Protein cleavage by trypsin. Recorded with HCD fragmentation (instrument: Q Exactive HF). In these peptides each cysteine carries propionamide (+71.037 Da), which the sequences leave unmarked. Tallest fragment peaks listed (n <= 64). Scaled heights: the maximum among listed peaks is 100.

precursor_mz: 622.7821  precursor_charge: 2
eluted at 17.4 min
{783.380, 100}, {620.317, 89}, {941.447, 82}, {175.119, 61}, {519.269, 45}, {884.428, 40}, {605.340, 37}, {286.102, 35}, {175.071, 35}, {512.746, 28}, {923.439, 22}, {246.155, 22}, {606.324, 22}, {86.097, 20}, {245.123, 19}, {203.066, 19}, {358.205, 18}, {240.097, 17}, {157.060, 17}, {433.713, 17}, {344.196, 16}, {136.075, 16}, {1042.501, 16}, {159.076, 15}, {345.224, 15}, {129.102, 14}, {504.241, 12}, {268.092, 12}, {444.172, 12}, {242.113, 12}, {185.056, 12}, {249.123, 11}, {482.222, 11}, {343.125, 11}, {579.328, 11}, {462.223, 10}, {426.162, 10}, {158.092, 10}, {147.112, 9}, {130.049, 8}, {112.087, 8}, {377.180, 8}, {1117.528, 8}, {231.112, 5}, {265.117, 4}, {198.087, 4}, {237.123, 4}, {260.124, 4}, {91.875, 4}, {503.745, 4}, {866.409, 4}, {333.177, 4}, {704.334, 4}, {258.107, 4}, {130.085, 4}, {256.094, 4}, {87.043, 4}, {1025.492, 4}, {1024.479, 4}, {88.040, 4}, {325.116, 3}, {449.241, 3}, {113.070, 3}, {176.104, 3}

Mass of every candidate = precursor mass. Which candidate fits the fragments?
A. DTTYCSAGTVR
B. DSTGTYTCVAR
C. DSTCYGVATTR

B - DSTGTYTCVAR. A count of matched b and y ions gives 1 for A, 10 for B and 4 for C.

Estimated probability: 99%
Annotation: a1 at 88.040, immonium R-NH3 at 112.087, immonium Y at 136.075, y1-NH3 at 158.092, internal TG at 159.076, a2 at 175.071, y1 at 175.119, b2-H2O at 185.056, b2 at 203.066, internal TY-CO at 237.123, internal TGT-H2O at 242.113, y2 at 246.155, internal TGT at 260.124, internal TY at 265.117, b3-H2O at 286.102, b4-H2O at 343.125, y3 at 345.224, y7-H2O^2 at 433.713, b5-H2O at 444.172, y8-H2O^2 at 462.223, y9-H2O^2 at 512.746, y4 at 519.269, y5 at 620.317, y6 at 783.380, y7-H2O at 866.409, y7 at 884.428, y8-H2O at 923.439, y8 at 941.447, y9-H2O at 1024.479, y9 at 1042.501